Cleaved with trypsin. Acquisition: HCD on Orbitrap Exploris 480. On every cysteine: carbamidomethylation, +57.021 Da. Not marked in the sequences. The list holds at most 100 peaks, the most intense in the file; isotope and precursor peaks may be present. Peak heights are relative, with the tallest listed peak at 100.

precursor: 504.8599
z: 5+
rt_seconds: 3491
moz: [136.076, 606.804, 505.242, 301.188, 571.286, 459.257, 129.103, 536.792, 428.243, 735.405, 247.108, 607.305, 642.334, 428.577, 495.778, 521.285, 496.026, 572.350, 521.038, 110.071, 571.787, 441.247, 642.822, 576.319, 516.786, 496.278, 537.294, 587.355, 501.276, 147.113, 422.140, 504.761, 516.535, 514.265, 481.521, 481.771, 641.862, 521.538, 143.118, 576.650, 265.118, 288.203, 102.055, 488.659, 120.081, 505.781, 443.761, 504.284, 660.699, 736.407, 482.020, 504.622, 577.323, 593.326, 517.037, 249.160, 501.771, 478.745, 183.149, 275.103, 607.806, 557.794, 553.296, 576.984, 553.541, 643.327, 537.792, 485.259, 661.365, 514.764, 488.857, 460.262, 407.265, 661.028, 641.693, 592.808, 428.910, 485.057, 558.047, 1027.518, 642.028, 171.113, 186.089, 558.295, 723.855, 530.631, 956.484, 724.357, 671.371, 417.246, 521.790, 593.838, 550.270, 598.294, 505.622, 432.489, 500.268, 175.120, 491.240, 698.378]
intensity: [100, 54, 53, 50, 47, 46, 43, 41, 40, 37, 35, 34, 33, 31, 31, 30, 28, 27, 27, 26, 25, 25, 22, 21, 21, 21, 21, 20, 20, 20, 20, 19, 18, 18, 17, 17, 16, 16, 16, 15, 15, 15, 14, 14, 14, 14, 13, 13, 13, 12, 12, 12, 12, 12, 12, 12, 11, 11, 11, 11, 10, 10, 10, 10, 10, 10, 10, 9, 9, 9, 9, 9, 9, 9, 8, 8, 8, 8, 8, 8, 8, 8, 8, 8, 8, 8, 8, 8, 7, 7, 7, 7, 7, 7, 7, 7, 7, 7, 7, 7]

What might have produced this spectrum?
EYM(ox)TGPVHGIHPLAN(deam)GGGKGLELR
Assignment confidence: firm

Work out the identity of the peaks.
a_1: 102.055
immonium H: 110.071
immonium Y: 136.076
y_1: 175.120
a_2: 265.118
b_2-H2O: 275.103
y_2: 288.203
y_3: 417.246
b_3-H2O: 422.140
y_13+++: 428.243
y_13+++ isotope: 428.577
y_13+++ 2nd isotope: 428.910
y_9++: 443.761
y_10++: 501.276
y_16+++: 530.631
y_11++: 536.792
y_11++ isotope: 537.294
y_11++ 2nd isotope: 537.792
y_17+++: 576.319
y_17+++ isotope: 576.650
y_17+++ 2nd isotope: 576.984
y_17+++ 3rd isotope: 577.323
y_5: 587.355
y_19+++: 641.693
y_13++: 641.862
y_19+++ isotope: 642.028
y_20+++: 660.699
y_20+++ isotope: 661.028
y_20+++ 2nd isotope: 661.365